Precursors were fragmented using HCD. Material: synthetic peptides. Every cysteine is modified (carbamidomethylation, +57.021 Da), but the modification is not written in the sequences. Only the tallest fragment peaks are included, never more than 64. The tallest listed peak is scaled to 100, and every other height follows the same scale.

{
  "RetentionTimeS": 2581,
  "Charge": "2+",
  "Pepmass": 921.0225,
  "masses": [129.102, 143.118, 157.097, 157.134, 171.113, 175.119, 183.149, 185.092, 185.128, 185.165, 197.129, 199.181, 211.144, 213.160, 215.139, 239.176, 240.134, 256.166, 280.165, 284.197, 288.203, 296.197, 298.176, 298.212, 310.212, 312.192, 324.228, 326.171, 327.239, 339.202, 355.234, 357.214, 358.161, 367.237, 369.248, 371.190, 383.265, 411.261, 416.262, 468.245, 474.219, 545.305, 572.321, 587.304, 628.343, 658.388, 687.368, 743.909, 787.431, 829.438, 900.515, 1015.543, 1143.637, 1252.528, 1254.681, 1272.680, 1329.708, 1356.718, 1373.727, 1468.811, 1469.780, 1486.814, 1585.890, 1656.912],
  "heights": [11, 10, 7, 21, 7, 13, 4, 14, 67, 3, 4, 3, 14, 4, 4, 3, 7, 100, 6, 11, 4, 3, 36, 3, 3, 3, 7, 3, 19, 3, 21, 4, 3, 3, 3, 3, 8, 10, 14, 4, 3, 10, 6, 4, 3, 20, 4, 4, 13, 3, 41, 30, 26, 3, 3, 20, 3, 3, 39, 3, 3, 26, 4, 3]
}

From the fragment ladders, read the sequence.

Precursor: m/z 921.0225; charge: 2+; neutral mass: 1840.030 Da.

y ladder, read from the C-terminal end, beginning with water plus a proton (19.018):
y1 175.119: +156.101 = R
y2 288.203: +113.084 = L/I
y3 416.262: +128.059 = Q
y4 545.305: +129.043 = E
y5 658.388: +113.083 = L/I
y6 787.431: +129.043 = E
y7 900.515: +113.084 = L/I
y8 1015.543: +115.028 = D
y9 1143.637: +128.094 = K
y10 1272.680: +129.043 = E
y11 1373.727: +101.047 = T
y12 1486.814: +113.087 = L/I
y13 1585.890: +99.076 = V
y14 1656.912: +71.022 = A
From the last y ion to the intact peptide (MH+): 184.13 = a gap that fits A + L/I (order open)

b ladder, read from the N-terminal end, beginning with a proton (1.007):
b2 185.128: +184.121 = a gap that fits A + L/I (order open)
b3 256.166: +71.038 = A
b4 355.234: +99.068 = V

The steps fix <gap 184.121>AVLTEKDLELEQLR, where a mass stands for residues that they leave open. L stands for leucine or isoleucine, which have the same mass.

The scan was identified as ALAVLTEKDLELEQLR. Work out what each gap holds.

184.121 Da is AL, whose residues add up to 184.121.
Whole peptide: calculated 1840.031 Da, measured 1840.030.

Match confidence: 0.99
Annotated peaks: 143.118 [int AV-CO], 157.134 [a2], 171.113 [int AV], 175.119 [y1], 185.128 [b2], 185.165 [int VL-CO], 197.129 [int LT-H2O], 213.160 [int VL], 215.139 [int LT], 256.166 [b3], 284.197 [int LAV], 288.203 [y2], 327.239 [a4], 355.234 [b4], 357.214 [int KDL], 358.161 [int DLE], 371.190 [int LEQ], 416.262 [y3], 474.219 [int TEKD], 545.305 [y4], 572.321 [y9²⁺], 658.388 [y5], 687.368 [y11²⁺], 743.909 [y12²⁺], 787.431 [y6], 900.515 [y7], 1015.543 [y8], 1143.637 [y9], 1272.680 [y10], 1373.727 [y11], 1468.811 [y12-H2O], 1469.780 [y12-NH3], 1486.814 [y12], 1585.890 [y13], 1656.912 [y14]